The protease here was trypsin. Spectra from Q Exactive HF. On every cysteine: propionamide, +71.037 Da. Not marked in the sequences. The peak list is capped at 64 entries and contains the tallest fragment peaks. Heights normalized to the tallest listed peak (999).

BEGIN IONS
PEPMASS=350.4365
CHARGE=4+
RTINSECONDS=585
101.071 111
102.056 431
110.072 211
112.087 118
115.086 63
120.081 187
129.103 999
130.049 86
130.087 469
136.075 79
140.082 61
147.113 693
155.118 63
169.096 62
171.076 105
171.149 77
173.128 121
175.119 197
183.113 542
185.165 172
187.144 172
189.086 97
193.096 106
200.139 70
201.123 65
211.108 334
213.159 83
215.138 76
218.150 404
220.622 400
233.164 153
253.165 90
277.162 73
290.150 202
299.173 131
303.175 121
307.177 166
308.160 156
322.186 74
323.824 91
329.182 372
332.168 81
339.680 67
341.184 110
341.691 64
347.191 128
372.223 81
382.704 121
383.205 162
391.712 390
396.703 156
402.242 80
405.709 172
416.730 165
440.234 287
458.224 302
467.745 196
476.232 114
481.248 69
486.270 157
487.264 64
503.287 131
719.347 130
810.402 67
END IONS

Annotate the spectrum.
147.113 y1, 218.150 y2, 347.191 y3, 476.232 y4, 215.138 b2, 810.402 b7, 405.709 b7 2+, 129.103 y1-H2O, 130.087 y1-NH3, 200.139 y2-H2O, 201.123 y2-NH3, 329.182 y3-H2O, 458.224 y4-H2O, 396.703 b7-H2O 2+, 187.144 a2, 481.248 internal KHQS, 101.071 imm. Q, 102.056 imm. E, 110.072 imm. H

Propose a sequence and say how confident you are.
  LTDKHQSIEEAK 99%

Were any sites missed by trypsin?
The missed-cleavage count is 1, with no cut after K4.

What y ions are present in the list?
y1, y2, y3 and y4.

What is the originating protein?
Rho-associated protein kinase 1 (ROCK1, Q8MIT6), residues 105 to 116.

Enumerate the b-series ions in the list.
b2 and b7.